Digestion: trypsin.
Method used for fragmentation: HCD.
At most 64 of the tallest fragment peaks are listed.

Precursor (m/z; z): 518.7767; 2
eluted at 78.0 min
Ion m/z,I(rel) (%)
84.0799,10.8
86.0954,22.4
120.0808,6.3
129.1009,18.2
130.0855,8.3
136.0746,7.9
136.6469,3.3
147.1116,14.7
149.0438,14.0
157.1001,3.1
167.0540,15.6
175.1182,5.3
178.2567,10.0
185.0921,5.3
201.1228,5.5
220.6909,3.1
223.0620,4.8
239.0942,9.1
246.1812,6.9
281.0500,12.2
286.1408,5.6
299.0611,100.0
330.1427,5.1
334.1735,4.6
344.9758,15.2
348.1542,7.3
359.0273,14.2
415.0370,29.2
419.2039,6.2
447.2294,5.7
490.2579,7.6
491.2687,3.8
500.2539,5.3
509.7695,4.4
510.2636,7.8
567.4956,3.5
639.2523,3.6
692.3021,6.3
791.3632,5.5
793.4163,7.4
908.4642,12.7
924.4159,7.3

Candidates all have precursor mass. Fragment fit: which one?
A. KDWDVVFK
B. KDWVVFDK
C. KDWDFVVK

Answer: C, KDWDFVVK.

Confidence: 0.98
Identified fragments: K-NH3 immonium 84.0799, F immonium 120.0808, y1-H2O 129.1009, y1-NH3 130.0855, y1 147.1116, y2 246.1812, precursor-H2O^2 509.7695, precursor-NH3^2 510.2636, b5 692.3021, b6 791.3632, y6 793.4163, y7 908.4642